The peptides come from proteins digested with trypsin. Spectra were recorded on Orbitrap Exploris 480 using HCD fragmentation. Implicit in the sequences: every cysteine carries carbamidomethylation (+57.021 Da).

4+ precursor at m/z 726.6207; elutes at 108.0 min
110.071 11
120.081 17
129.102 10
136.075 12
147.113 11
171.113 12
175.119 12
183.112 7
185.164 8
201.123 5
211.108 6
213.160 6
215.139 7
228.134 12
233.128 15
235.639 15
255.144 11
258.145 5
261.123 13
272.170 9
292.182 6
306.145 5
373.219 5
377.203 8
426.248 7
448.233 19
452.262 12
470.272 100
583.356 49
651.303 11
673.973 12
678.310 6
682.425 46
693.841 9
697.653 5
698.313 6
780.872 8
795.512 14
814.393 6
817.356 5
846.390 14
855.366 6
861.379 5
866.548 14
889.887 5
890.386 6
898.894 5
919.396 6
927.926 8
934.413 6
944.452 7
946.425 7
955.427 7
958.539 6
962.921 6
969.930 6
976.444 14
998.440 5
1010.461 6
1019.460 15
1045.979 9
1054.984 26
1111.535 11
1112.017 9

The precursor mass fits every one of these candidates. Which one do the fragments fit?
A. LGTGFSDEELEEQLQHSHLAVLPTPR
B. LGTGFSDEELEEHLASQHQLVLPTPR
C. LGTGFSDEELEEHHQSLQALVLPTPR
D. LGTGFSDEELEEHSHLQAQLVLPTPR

Final answer: C, LGTGFSDEELEEHHQSLQALVLPTPR. The matched b and y ions number 13 for A, 13 for B, 17 for C and 14 for D.

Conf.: near certain
Annotation:
110.07 imm H
120.08 imm F
171.11 b2
175.12 y1
183.11 int SL-H2O
185.16 int LV-CO
201.12 int SL
213.16 int LV
235.64 y4++
255.14 y2-NH3
272.17 y2
292.18 y5++
306.15 int TGF
373.22 y3
452.26 y4-H2O
470.27 y4
583.36 y5
678.31 b7
682.43 y6
795.51 y7
855.37 b15++
866.55 y8
889.89 b16-H2O++
890.39 b16-NH3++
898.89 b16++
946.43 b17-H2O++
955.43 b17++
1010.46 b18-H2O++
1019.46 b18++
1045.98 b19-H2O++
1054.98 b19++